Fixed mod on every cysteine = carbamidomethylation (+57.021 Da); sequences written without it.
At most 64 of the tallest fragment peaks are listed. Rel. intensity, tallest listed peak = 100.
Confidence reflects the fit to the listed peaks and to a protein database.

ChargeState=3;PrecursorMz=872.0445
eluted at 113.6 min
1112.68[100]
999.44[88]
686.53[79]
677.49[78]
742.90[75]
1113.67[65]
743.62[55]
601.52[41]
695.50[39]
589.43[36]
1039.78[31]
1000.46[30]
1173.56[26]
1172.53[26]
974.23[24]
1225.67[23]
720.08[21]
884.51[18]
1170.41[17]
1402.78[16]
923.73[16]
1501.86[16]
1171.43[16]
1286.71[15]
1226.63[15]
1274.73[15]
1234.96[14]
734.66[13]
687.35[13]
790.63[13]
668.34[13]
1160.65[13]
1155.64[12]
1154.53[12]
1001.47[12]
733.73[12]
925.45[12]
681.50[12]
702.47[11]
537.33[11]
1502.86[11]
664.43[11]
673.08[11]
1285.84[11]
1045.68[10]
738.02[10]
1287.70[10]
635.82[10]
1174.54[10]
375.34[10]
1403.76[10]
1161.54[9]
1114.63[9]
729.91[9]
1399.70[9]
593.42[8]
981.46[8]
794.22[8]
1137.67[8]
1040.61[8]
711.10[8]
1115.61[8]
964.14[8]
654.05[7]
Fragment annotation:
537.33 y4
668.34 y5 +M
884.51 y7 +DT
999.44 y8 +D
1112.68 y9 +I
1225.67 y10 +L
925.45 b8
601.52 b10++ +EM[+15.9949]
695.50 b12++ +ST
923.73 b16++
974.23 b17++ +T
1039.78 b18++ +M
1170.41 b20++ +FN
1234.96 b21++ +E
981.46 y8-H2O
635.82 b11-H2O++
686.53 b12-H2O++
1173.56 a10
1000.46 y8 iso1
1113.67 y9 iso1
1226.63 y10 iso1
Best hit: DAGIHHMYEM[+15.9949]STLIDDTMFNEK, probability 0.70; or DAGIHHM[+15.9949]YEMSTLIDDTMFNEK, probability 0.25
These differ only in where the modification sits.
From protein: Citrate synthase (B9G79_15575, A0A1Z3NBN3) | Residues: 288-309

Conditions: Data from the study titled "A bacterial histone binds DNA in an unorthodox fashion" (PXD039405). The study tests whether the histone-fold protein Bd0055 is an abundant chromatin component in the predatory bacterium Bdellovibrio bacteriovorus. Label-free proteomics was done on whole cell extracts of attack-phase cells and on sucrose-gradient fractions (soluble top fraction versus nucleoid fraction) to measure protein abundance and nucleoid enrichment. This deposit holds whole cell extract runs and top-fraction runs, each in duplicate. Enzymatic digestion was performed using trypsin. Fragmentation mode: CID. MS2 resolution: low (0.5 m/z tolerance).